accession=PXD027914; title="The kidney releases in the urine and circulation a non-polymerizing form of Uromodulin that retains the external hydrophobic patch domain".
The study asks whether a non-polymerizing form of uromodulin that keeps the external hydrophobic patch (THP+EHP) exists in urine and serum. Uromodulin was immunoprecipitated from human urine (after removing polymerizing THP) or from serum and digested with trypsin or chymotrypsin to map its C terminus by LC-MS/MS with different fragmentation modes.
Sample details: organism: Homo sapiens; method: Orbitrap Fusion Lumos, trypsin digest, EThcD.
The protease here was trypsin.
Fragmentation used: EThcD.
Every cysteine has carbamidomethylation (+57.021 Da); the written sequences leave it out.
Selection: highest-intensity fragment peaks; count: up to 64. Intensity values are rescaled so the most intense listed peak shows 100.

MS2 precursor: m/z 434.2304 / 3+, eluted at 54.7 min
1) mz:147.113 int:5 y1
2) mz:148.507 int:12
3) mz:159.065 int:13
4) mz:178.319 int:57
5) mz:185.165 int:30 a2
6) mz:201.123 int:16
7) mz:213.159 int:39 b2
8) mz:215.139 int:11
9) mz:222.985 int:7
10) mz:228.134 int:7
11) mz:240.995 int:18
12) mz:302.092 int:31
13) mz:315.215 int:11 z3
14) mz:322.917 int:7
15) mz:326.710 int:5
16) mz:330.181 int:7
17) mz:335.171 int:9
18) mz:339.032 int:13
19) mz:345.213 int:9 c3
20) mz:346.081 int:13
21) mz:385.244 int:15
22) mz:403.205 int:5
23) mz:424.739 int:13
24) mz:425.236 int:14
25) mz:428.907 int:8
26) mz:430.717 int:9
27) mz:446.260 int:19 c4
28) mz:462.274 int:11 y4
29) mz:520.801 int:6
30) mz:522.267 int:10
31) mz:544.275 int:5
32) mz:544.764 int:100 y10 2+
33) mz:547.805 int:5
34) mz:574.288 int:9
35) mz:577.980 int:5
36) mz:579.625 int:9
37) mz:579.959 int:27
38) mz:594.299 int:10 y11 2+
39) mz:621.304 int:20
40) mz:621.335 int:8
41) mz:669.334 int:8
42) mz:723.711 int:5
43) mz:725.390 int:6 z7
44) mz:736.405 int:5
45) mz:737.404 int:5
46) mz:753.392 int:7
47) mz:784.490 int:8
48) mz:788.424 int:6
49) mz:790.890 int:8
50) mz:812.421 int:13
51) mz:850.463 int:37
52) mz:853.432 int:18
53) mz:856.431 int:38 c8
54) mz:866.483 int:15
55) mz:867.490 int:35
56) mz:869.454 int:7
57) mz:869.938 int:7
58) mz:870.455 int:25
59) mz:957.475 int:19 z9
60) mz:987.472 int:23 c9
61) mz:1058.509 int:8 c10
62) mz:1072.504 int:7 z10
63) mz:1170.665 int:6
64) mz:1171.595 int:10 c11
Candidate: LVDTMAAHMALK
Confidence: confident, 99%
Close rivals: none found
Chemical formula: C56H97N15O16S2
Monoisotopic mass: 1299.6679 Da
Precursor error: +1.1 ppm
Backbone bonds with an ion: 9 of 11
Observed mass: 1299.669 Da
Stretches of unproven order: A6-H8